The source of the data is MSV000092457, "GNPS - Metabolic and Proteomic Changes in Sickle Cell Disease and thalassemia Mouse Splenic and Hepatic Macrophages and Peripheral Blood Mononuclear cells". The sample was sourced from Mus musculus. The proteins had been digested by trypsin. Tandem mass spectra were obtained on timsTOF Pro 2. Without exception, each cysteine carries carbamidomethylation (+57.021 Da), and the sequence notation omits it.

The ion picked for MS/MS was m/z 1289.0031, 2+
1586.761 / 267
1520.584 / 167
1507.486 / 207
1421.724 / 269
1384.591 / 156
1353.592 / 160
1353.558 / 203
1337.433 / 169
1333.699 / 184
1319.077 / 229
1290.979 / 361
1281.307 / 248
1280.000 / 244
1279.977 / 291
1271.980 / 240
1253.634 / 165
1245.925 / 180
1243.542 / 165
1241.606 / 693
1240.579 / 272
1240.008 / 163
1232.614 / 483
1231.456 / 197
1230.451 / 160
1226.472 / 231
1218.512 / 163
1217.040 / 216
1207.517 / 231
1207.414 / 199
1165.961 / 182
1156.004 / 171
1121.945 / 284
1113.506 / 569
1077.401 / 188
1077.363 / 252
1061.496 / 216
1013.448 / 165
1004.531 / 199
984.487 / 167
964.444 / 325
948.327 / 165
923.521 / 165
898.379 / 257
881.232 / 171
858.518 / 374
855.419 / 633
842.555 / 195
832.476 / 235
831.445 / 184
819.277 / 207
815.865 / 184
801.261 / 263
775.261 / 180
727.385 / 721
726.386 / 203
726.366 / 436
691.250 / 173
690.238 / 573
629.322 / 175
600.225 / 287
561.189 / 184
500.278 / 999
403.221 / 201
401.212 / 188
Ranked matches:
#1 ACAEEEEEEEEEEEEPEPERV: 99%
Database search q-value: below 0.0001
Source protein: Methyl-CpG-binding domain protein 3 (Mbd3, Q9Z2D8)
Order not shown by the fragments: A1-E5, P18-R20
Matched peaks: 500.278 [y4]; 561.189 [b5]; 629.322 [y5]; 690.238 [b6]; 726.386 [y6]; 801.261 [b7-H2O]; 819.277 [b7]; 855.419 [y7]; 948.327 [b8]; 1077.363 [b9]; 1113.506 [y9]; 1230.451 [b20^2]; 1280.000 [prec-H2O^2]; 1353.592 [y11-H2O]